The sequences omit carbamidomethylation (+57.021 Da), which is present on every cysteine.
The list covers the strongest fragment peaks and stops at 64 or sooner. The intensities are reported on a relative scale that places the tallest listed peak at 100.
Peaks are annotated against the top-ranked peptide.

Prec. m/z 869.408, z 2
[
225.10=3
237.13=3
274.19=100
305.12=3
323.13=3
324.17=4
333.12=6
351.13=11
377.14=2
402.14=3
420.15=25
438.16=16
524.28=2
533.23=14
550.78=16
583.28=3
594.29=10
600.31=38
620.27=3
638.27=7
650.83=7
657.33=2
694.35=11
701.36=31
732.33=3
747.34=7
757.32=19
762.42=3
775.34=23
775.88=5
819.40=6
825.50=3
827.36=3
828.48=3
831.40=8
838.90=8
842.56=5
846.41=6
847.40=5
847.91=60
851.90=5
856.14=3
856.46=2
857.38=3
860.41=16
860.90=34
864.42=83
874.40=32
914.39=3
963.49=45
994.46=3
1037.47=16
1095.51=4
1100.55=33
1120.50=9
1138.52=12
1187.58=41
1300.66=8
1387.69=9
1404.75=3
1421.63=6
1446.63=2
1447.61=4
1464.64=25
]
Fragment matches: y2 at 274.19 | y5 at 600.31 | y6 at 701.36 | y7 at 864.42 | y8 at 963.49 | y9 at 1100.55 | y9^2 at 550.78 | y10 at 1187.58 | y10^2 at 594.29 | y11 at 1300.66 | y11^2 at 650.83 | y12 at 1387.69 | y12^2 at 694.35 | y13^2 at 775.88 | y14^2 at 819.40 | b3 at 351.13 | b4 at 438.16 | b6 at 638.27 | b7 at 775.34 | b8 at 874.40 | b9 at 1037.47 | b10 at 1138.52 | b13 at 1464.64 | y5-17 at 583.28 | y7-18 at 846.41 | y7-17 at 847.40 | b3-18 at 333.12 | b4-18 at 420.15 | b5-18 at 533.23 | b6-18 at 620.27 | b7-18 at 757.32 | b10-18 at 1120.50 | b13-18 at 1446.63 | b13-17 at 1447.61 | a3 at 323.13 | a7 at 747.34 | p-18^2 at 860.41 | p-17^2 at 860.90 | SH internal at 225.10 | HV internal at 237.13 | SHV internal at 324.17
Peptide: (+43.01)-GSYSLSHVYTPNDVR, probability 99%
Mods: carbamylation on the N-terminus | Monoisotopic mass: 1736.8118 Da | Matched intensity: 84% | Backbone bonds with an ion: 11 of 14 | Source protein: Beta-hexosaminidase subunit beta (HEXB, P07686) | Residues: 258-272 | Organism: Homo sapiens | Neutral mass: 1736.801 Da

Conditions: The material is from Homo sapiens. Sample conditions: strain: BT-474; material: cultured breast cancer cells; extract: full proteome, hydrophilic strong anion exchange fractionation; fraction: 9. The sample was digested using trypsin. Fragmentation: HCD.